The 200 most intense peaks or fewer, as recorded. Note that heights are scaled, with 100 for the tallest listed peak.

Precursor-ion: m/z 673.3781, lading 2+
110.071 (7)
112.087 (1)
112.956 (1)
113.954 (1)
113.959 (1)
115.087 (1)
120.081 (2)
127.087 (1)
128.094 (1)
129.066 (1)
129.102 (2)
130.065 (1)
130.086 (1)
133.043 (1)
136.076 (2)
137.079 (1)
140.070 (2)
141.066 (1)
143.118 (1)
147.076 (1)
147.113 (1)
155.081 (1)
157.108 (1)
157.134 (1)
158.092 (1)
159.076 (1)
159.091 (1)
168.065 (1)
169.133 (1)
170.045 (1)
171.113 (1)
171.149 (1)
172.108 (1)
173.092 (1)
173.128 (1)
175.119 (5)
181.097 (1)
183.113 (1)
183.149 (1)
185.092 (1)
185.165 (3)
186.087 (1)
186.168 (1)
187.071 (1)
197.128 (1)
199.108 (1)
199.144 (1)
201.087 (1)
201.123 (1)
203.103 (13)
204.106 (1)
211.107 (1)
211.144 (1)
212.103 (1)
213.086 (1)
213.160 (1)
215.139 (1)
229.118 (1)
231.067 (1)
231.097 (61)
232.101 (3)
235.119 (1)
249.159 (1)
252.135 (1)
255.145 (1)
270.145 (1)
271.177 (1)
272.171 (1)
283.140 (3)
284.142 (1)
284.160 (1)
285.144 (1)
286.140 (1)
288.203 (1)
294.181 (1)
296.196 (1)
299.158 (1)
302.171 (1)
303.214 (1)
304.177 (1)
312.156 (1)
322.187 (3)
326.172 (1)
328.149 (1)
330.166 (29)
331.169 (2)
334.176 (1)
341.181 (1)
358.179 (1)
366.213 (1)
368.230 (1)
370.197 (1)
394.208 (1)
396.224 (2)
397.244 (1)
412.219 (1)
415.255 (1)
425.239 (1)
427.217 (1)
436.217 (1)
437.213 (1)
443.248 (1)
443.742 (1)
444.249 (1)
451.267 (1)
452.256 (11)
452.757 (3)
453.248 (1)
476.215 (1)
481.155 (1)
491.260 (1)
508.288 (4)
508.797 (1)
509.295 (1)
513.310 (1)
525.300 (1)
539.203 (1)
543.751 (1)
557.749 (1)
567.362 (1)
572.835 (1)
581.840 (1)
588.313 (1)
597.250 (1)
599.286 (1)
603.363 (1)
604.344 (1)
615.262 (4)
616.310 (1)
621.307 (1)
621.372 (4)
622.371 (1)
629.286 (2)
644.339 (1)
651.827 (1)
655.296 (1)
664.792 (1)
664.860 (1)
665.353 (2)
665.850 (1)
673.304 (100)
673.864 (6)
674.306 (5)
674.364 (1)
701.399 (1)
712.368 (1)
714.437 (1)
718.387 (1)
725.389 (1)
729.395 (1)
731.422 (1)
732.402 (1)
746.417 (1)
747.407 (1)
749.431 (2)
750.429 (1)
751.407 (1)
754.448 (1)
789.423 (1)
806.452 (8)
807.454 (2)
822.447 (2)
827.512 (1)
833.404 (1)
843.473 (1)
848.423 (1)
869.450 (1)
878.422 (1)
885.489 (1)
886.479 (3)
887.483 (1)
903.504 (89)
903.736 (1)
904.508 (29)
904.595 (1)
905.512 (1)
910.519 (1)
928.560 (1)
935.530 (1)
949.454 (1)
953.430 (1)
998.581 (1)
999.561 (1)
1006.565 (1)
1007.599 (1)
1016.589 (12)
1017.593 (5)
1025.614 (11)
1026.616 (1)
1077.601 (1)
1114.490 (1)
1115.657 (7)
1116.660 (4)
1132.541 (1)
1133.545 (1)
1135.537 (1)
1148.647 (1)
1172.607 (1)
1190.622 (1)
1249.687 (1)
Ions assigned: 175.119 [y1 +R], 288.203 [y2 +L], 451.267 [y3 +Y], 508.288 [y4 +G], 621.372 [y5 +L], 749.431 [y6 +Q], 806.452 [y7 +G], 903.504 [y8 +P], 452.256 [y8^2+], 1016.589 [y9 +L], 508.797 [y9^2+], 1115.657 [y10 +V], 231.097 [b2 +TE], 330.166 [b3 +V], 443.248 [b4 +L], 725.389 [b7 +PGQ], 157.108 [y1-H2O], 158.092 [y1-NH3], 271.177 [y2-NH3], 491.260 [y4-NH3], 604.344 [y5-NH3], 732.402 [y6-NH3], 789.423 [y7-NH3], 886.479 [y8-NH3], 443.742 [y8-NH3^2+], 999.561 [y9-NH3], 213.086 [b2-H2O], 312.156 [b3-H2O], 425.239 [b4-H2O], 203.103 [a2], 302.171 [a3], 415.255 [a4], 664.860 [precursor-NH3^2+], 127.087 [int. PG-CO], 143.118 [int. LG-CO], 155.081 [int. PG], 171.113 [int. LG], 183.149 [int. LP-CO], 185.165 [int. VL-CO], 186.087 [int. GQ], 201.123 [int. EV-CO], 211.107 [int. EV-H2O], 211.144 [int. LP], 213.160 [int. VL], 229.118 [int. EV], 283.140 [int. PGQ], 334.176 [int. LGY], 396.224 [int. LPGQ], 453.248 [int. PGQLG], 616.310 [int. PGQLGY], 112.087 [imm. R-NH3], 136.076 [imm. Y], 137.079 [imm. Y isotope], 186.168 [int. VL-CO isotope], 204.106 [a2 isotope], 232.101 [b2 isotope], 284.142 [int. PGQ isotope], 331.169 [b3 isotope], 444.249 [b4 isotope], 452.757 [y8^2+ isotope], 509.295 [y9^2+ isotope], 622.371 [y5 isotope], 750.429 [y6 isotope], 807.454 [y7 isotope], 887.483 [y8-NH3 isotope], 904.508 [y8 isotope], 905.512 [y8 2nd isotope], 1017.593 [y9 isotope], 1116.660 [y10 isotope]
ID: TEVLPGQLGYLR - 99%
Mods: none
Formula: C61H100N16O18
Calculated mass: 1344.7402 Da
Error: +1.1 ppm
Matched intensity: 62%
Backbone bonds with an ion: 10 of 11
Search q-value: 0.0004
Residues the ladder does not order: T1-E2

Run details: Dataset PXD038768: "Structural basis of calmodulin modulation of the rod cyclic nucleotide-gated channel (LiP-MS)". This sample is of Bos taurus origin. Recorded for this sample: material: rod outer segment membranes. Protease for the digest: trypsin. Precursors were fragmented using HCD; instrument: Orbitrap Exploris 480.